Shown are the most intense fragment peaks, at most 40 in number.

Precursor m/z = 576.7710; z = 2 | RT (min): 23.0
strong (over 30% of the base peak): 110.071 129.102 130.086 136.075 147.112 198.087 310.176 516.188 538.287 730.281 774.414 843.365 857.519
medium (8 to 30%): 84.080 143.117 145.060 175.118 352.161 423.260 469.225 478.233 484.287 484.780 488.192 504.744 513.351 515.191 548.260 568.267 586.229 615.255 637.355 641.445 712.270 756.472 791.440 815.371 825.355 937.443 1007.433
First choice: GSAM(+31.99)HVDLYK
Confidence: fairly high, 90%
PTMs: dioxidation on M4; Chemical formula: C49H77N13O17S; Calculated mass: 1151.5281 Da; Error: -0.6 ppm; Explained intensity: 79%; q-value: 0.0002; Observed mass: 1151.527 Da
Interpreted peaks: 147.112 y1; 310.176 y2; 423.260 y3; 538.287 y4; 637.355 y5; 774.414 y6; 937.443 y7; 469.225 y7^2+; 504.744 y8^2+; 548.260 y9^2+; 145.060 b2; 516.188 b5; 615.255 b6; 730.281 b7; 843.365 b8; 129.102 y1-H2O; 130.086 y1-NH3; 198.087 b3-H2O; 712.270 b7-H2O; 825.355 b8-H2O; 488.192 a5; 815.371 a8; 352.161 HVD internal; 515.191 M(+31.99)HVD internal; 84.080 Imm-K-NH3; 110.071 Imm-H; 136.075 Imm-Y

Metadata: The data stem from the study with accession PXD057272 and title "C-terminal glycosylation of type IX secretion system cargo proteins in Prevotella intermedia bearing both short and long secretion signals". The material is from Prevotella intermedia ATCC 25611 = DSM 20706. Conditions of this sample: strain: ATCC 25611; medium: brain-heart infusion and tryptic soy broth with hemin, vitamin K and cysteine; time: 24 h growth. The proteins were cleaved with trypsin. For these measurements the instrument was Orbitrap Fusion Lumos.